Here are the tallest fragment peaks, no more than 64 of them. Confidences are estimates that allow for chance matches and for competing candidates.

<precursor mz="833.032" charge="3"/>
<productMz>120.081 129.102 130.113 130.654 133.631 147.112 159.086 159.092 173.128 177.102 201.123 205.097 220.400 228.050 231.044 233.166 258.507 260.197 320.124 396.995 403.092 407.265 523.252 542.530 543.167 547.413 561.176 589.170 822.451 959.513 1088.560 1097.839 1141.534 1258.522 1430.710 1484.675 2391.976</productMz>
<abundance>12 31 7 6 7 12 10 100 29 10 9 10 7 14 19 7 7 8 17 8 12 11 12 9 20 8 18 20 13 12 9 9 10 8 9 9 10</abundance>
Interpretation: C(pyrocam)SDGWGFDATTLDEHGNMLFLK
Certainty: possible
Competing matches: nothing close
Fragment matches: 147.112 -> y1, 260.197 -> y2, 407.265 -> y3, 822.451 -> y7, 959.513 -> y8, 1088.560 -> y9, 231.044 -> b2, 403.092 -> b4, 589.170 -> b5, 129.102 -> y1-H2O, 561.176 -> a5, 177.102 -> int(GF-CO), 205.097 -> int(GF), 320.124 -> int(GFD), 120.081 -> Imm-F, 159.092 -> Imm-W

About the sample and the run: Proteins were proteolysed with trypsin. Acquisition instrument: Q Exactive.